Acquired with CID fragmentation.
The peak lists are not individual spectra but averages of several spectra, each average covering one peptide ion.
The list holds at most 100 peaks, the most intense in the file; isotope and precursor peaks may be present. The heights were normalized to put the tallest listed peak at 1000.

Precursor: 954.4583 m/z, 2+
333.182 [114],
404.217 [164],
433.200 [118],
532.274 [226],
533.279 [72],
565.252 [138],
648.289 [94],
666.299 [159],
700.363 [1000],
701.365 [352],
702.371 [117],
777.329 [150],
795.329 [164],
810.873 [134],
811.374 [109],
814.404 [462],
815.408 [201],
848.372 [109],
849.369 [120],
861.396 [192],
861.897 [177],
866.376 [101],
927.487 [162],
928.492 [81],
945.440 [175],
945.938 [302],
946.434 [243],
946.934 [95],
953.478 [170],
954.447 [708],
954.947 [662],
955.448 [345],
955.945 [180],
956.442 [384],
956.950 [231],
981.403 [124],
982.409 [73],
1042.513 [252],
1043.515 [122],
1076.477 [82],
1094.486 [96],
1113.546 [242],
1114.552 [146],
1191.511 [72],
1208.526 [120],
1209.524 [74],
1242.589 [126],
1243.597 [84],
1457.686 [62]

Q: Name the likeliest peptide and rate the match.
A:
  SVTYNTEADLNPAGAAGTR [very strong, 99%]

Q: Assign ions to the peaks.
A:
ion	m/z
y3	333.18
y4	404.22
y6	532.27
y8	700.36
y9	814.40
y10	927.49
y11	1042.51
y12	1113.55
y13	1242.59
y15	1457.69
y16++	810.87
y17++	861.40
b5	565.25
b6	666.30
b8	866.38
b9	981.40
b10	1094.49
b11	1208.53
b4-H2O	433.20
b6-H2O	648.29
b7-H2O	777.33
b8-H2O	848.37
b10-H2O	1076.48
precursor-H2O++	945.44
precursor-NH3++	945.94
precursor++	954.45
y6 isotope	533.28
y8 isotope	701.37
y8 2nd isotope	702.37
y16++ isotope	811.37
y9 isotope	815.41
y17++ isotope	861.90
y10 isotope	928.49
precursor-NH3++ isotope	946.43
precursor-NH3++ 2nd isotope	946.93
precursor++ isotope	954.95
precursor++ 2nd isotope	955.45
precursor++ 3rd isotope	955.95
b9 isotope	982.41
y11 isotope	1043.52
y12 isotope	1114.55
b11 isotope	1209.52
y13 isotope	1243.60